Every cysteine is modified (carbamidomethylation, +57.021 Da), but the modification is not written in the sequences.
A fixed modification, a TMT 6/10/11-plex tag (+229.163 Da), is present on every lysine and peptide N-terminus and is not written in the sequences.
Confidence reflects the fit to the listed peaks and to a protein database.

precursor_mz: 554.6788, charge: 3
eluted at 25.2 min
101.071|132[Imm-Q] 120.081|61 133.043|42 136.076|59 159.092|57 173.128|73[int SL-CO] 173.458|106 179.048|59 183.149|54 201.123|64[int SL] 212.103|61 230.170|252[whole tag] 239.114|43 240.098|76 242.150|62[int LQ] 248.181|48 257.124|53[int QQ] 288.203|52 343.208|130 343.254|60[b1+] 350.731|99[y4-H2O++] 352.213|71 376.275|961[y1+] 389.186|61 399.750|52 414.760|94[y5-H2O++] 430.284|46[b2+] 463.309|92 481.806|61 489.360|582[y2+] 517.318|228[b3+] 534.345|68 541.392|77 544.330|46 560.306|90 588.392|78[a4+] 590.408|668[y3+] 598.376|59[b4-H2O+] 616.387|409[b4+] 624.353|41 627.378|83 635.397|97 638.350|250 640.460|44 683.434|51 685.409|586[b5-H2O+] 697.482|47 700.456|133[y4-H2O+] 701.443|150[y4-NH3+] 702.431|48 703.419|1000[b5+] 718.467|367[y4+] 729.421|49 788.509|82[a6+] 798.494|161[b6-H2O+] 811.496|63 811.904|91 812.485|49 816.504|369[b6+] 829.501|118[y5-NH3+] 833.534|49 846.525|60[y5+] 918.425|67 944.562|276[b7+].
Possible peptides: {"LSSVSLQQTIK": 0.99}
Calculated monoisotopic mass: 1661.0129 Da; Precursor mass error: +1.0 ppm; Share of listed intensity explained: 74%; Observed mass: 1661.015 Da
Further peaks fit a co-eluting peptide: VIVVGNPANTNCLTASK, charge 4, m/z 554.82; its peaks: 463.309 y2+; 534.345 y3+; 541.392 b3+; 635.397 y4+; 640.460 b4+; 697.482 b5+

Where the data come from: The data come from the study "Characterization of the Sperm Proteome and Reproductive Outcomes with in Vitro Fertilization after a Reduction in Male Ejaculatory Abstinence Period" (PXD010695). Origin (species): Homo sapiens. Experimental condition: material: sperm from semen; clinical group: normal. Protease: trypsin. Setup: Orbitrap Fusion, HCD.